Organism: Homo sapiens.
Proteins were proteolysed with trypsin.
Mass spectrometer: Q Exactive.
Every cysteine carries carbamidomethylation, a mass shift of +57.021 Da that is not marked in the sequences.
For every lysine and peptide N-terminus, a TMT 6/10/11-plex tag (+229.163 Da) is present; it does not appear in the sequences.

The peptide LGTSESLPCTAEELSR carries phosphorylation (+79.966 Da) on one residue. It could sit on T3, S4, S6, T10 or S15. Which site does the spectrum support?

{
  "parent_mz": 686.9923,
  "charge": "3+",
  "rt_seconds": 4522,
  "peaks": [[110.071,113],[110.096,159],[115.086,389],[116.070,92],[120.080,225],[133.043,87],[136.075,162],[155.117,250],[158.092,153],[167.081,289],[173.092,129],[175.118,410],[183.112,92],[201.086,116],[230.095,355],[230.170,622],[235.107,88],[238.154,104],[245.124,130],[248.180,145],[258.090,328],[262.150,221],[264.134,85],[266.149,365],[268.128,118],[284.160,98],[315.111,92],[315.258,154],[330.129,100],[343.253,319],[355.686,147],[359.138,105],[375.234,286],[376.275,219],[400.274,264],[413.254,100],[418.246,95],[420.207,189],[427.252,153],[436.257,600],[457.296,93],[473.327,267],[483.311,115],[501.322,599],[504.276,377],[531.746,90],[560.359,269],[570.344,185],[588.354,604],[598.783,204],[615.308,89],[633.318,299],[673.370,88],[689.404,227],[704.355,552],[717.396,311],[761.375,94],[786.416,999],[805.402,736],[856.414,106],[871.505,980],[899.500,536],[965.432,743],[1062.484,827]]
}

The peptide is LGTSES(+79.97)LPCTAEELSR; the site is S6. The ion evidence from b4+ at 588.354 and b5+ at 717.396 matches a modified S6 and not a modification on S4. For b3+ at 501.322, b4+ at 588.354 and b5+ at 717.396, S6 gives a match and placement on T3 gives none. The observation of y7+ at 805.402, y8+ at 965.432 and y9+ at 1062.484 is consistent with S6 and inconsistent with T10.

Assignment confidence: 0.99
Fragment annotation:
- 786.416: b6-H3PO4+
- 1062.484: y9+
- 965.432: y8+
- 805.402: y7+
- 230.170: whole tag
- 588.354: b4+
- 501.322: b3+
- 704.355: y6+
- 899.500: b7-H3PO4+
- 175.118: y1+
- 504.276: y4+
- 230.095: internal PC-CO
- 258.090: internal PC
- 343.253: b1+
- 717.396: b5+
- 633.318: y5+
- 375.234: y3+
- 560.359: a4+
- 473.327: a3+
- 400.274: b2+
- 689.404: a5+
- 262.150: y2+
- 570.344: b4-H2O+
- 315.258: a1+
- 158.092: y1-NH3+
- 245.124: y2-NH3+
- 173.092: internal TA
- 201.086: internal AE
- 483.311: b3-H2O+
- 359.138: internal PCT
- 330.129: internal AEE
- 531.746: y9++
- 615.308: y5-H2O+
- 133.043: Imm-C(cam)